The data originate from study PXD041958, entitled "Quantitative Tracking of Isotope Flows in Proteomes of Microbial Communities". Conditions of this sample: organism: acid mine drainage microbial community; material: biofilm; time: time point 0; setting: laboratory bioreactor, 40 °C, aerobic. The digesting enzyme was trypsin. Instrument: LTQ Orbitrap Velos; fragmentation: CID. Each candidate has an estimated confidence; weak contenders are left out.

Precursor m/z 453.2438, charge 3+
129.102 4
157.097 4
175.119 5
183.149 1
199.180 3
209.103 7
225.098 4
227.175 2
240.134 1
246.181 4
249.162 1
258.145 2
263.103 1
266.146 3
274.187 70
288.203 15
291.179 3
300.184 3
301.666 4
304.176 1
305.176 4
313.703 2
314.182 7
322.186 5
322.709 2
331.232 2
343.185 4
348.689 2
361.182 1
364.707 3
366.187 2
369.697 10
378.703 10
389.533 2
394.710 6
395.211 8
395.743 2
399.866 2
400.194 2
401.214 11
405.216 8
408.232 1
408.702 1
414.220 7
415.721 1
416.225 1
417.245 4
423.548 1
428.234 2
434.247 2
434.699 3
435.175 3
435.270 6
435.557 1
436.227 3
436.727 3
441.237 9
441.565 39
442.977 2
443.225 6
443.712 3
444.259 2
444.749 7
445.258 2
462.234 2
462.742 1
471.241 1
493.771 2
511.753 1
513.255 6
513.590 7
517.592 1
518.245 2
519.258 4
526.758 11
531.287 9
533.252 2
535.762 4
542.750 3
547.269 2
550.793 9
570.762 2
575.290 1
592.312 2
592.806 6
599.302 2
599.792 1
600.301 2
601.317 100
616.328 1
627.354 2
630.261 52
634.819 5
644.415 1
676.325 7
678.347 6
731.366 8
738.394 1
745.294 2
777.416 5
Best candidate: GVTNRVQ[+0.9840]ANELR (near certain, 99%)
Modifications: deamidation on Q7
Chemical formula: C55H96N20O20
Theoretical neutral mass: 1356.7110 Da
Precursor error: -1.0 ppm
Order not fixed by the main ion series: G1-V2
Interpreted peaks: y1+ +R = 175.119, y2+ +L = 288.203, y3+ +E = 417.245, y4+ +N = 531.287, y4++ = 266.146, y5++ +A = 301.666, y6+ +Q[+0.9840] = 731.366, y6++ = 366.187, y7++ +V = 415.721, y8++ +R = 493.771, y9++ +N = 550.793, y10++ +T = 601.317, y10+++ = 401.214, b2+ +GV = 157.097, b3+ +T = 258.145, b6+ +NRV = 627.354, b6++ = 314.182, b7++ +Q[+0.9840] = 378.703, b8++ +A = 414.220, b9++ +N = 471.241, b10++ +E = 535.762, b11++ +L = 592.312, y10-NH3++ = 592.806, b3-H2O+ = 240.134, b6-H2O++ = 305.176, b7-H2O+ = 738.394, b7-H2O++ = 369.697, b8-H2O++ = 405.216, b9-H2O++ = 462.234, b10-H2O++ = 526.758, a2+ = 129.102